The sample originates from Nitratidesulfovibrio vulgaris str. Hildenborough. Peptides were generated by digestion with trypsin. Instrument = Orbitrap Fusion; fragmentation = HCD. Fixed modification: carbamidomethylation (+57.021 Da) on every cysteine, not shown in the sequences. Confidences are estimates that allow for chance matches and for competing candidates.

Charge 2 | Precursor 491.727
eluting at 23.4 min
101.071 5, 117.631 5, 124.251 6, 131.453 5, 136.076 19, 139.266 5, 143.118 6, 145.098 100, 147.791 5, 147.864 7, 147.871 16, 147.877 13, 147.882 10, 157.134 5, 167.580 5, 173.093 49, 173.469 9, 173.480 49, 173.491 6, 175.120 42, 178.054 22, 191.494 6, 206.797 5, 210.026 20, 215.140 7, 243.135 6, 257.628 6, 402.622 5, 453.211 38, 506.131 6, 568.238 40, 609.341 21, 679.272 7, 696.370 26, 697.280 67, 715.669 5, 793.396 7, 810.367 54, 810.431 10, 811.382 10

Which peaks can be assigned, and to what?
y_1 175.120
y_3 453.211
y_4 568.238
y_5 697.280
y_6 810.367
b_2 173.093
y_5-H2O 679.272
a_2 145.098
int LE-CO 215.140
int LE 243.135
imm Y 136.076

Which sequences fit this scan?
1. TALEDYDR, confident, 99%

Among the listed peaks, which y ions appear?
y1, y3, y4, y5 and y6.